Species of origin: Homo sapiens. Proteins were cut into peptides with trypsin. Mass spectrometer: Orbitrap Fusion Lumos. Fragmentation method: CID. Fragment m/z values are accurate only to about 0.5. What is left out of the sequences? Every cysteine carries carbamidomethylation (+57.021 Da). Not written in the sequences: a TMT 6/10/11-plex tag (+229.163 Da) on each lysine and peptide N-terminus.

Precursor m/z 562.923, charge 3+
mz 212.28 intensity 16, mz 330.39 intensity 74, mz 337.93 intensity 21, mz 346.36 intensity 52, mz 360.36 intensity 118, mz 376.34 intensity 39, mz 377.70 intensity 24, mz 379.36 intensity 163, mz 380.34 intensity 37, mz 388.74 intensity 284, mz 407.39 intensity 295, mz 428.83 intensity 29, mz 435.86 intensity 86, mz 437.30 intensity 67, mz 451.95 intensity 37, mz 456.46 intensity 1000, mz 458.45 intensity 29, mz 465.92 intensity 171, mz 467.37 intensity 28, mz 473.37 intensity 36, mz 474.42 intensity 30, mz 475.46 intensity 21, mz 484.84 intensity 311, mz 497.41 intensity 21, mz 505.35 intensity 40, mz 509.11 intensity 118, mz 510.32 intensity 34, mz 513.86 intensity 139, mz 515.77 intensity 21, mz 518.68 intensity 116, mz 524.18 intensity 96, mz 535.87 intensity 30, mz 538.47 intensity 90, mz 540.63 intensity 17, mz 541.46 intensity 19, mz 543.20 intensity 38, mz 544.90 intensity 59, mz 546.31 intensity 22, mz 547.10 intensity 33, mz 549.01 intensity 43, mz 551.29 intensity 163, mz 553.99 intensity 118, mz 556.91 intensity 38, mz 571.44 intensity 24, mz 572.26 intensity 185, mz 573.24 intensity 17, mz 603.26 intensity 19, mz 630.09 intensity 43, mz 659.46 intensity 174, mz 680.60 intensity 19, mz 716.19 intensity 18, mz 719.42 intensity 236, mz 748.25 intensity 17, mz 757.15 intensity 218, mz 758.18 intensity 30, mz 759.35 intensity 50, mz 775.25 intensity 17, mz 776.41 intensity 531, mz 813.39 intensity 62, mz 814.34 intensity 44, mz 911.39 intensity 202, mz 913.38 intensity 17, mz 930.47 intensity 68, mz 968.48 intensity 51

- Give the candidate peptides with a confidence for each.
  GGGGNFGPGPGS(ph)NFR 0.99

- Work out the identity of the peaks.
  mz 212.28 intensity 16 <n/a>, mz 330.39 intensity 74 <n/a>, mz 337.93 intensity 21 <n/a>, mz 346.36 intensity 52 <n/a>, mz 360.36 intensity 118 <b6^2>, mz 376.34 intensity 39 <n/a>, mz 377.70 intensity 24 <n/a>, mz 379.36 intensity 163 <y6^2>, mz 380.34 intensity 37 <n/a>, mz 388.74 intensity 284 <b7^2>, mz 407.39 intensity 295 <n/a>, mz 428.83 intensity 29 <n/a>, mz 435.86 intensity 86 <y9-H3PO4^2>, mz 437.30 intensity 67 <b8^2>, mz 451.95 intensity 37 <n/a>, mz 456.46 intensity 1000 <y8^2>, mz 458.45 intensity 29 <n/a>, mz 465.92 intensity 171 <b9^2>, mz 467.37 intensity 28 <n/a>, mz 473.37 intensity 36 <n/a>, mz 474.42 intensity 30 <n/a>, mz 475.46 intensity 21 <n/a>, mz 484.84 intensity 311 <y9^2>, mz 497.41 intensity 21 <n/a>, mz 505.35 intensity 40 <n/a>, mz 509.11 intensity 118 <n/a>, mz 510.32 intensity 34 <n/a>, mz 513.86 intensity 139 <n/a>, mz 515.77 intensity 21 <n/a>, mz 518.68 intensity 116 <n/a>, mz 524.18 intensity 96 <n/a>, mz 535.87 intensity 30 <n/a>, mz 538.47 intensity 90 <n/a>, mz 540.63 intensity 17 <n/a>, mz 541.46 intensity 19 <n/a>, mz 543.20 intensity 38 <n/a>, mz 544.90 intensity 59 <n/a>, mz 546.31 intensity 22 <n/a>, mz 547.10 intensity 33 <n/a>, mz 549.01 intensity 43 <n/a>, mz 551.29 intensity 163 <n/a>, mz 553.99 intensity 118 <n/a>, mz 556.91 intensity 38 <n/a>, mz 571.44 intensity 24 <n/a>, mz 572.26 intensity 185 <b5>, mz 573.24 intensity 17 <b5 M+1>, mz 603.26 intensity 19 <y4>, mz 630.09 intensity 43 <n/a>, mz 659.46 intensity 174 <y6-H3PO4>, mz 680.60 intensity 19 <n/a>, mz 716.19 intensity 18 <n/a>, mz 719.42 intensity 236 <b6>, mz 748.25 intensity 17 <n/a>, mz 757.15 intensity 218 <b14^2 or y6>, mz 758.18 intensity 30 <n/a>, mz 759.35 intensity 50 <b7-NH3>, mz 775.25 intensity 17 <n/a>, mz 776.41 intensity 531 <b7>, mz 813.39 intensity 62 <y8-H3PO4>, mz 814.34 intensity 44 <n/a>, mz 911.39 intensity 202 <y8>, mz 913.38 intensity 17 <n/a>, mz 930.47 intensity 68 <b9>, mz 968.48 intensity 51 <y9>

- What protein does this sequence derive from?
  Heterogeneous nuclear ribonucleoproteins A2/B1 (HNRNPA2B1, P22626), residues 214 to 228.

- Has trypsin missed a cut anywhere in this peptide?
  No missed cleavages.

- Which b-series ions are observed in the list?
  b5, b6, b7, b8 and b9.

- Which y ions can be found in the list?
  y4, y6, y8 and y9.